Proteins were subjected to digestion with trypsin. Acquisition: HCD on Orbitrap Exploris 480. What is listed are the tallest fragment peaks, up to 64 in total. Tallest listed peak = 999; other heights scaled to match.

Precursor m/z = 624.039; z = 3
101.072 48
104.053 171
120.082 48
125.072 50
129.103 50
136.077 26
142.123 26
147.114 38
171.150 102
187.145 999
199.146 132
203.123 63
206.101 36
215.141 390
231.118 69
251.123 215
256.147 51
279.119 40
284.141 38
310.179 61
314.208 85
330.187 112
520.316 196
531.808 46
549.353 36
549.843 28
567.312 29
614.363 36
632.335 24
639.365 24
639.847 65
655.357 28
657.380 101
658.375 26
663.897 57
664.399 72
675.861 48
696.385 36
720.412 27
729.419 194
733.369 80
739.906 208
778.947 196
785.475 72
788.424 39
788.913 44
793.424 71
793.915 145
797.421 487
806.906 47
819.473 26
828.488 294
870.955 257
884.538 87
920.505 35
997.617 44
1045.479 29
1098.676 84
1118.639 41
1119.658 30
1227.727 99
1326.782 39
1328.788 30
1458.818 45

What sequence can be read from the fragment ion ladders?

Precursor: m/z 624.039; charge: 3+; neutral mass: 1869.095 Da.

y-ion ladder, read starting at the C-terminus, from H2O plus a proton (19.018):
y1 147.114: +128.096 = K
y2 310.179: +163.065 = Y
y4 520.316: +210.137 = maybe L/I + P; order not shown
y5 657.380: +137.064 = H
y6 785.475: +128.095 = K
y7 884.538: +99.063 = V
y8 997.617: +113.079 = L/I
y9 1098.676: +101.059 = T
y10 1227.727: +129.051 = E
y11 1326.782: +99.055 = V
Delta (MH+ - last y): 543.32 = a gap that this step does not resolve

The b ladder begins at 1.007 (a proton) and is read from the N-terminus:
b2 215.141: +214.134 = maybe L/I + T; order not shown
b3 314.208: +99.067 = V

From b 314.208, y 1326.782 and the neutral mass: 230.12 = maybe M + V; order not shown

These steps get as far as <gap 214.134>V<gap 230.12>VETLVKH<gap 210.137>YK, leaving the gaps open. Leu and Ile weigh the same, so both are written L.

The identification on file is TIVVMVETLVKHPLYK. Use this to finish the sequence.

- TI: calculated 214.132, observed 214.134
- VM: calculated 230.109, observed 230.12
- PL: calculated 210.137, observed 210.137
The peptide's calculated mass is 1869.080 Da.

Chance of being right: 99%
What each peak is: {"y(1)": 147.114, "y(2)": 310.179, "y(4)": 520.316, "y(5)": 657.380, "y(6)": 785.475, "y(7)": 884.538, "y(8)": 997.617, "y(9)": 1098.676, "y(9)(2+)": 549.843, "y(10)": 1227.727, "y(10)(2+)": 614.363, "y(11)": 1326.782, "y(11)(2+)": 663.897, "y(12)(2+)": 729.419, "y(13)(2+)": 778.947, "y(14)(2+)": 828.488, "b(2)": 215.141, "b(3)": 314.208, "y(1)-H2O": 129.103, "y(12)-H2O(2+)": 720.412, "y(14)-H2O(2+)": 819.473, "a(2)": 187.145, "internal VV-CO": 171.150, "internal VV": 199.146, "internal VM-CO": 203.123, "internal VM": 231.118, "internal VVM": 330.187, "immonium M": 104.053, "immonium Y": 136.077, "y(11)(2+)+i": 664.399}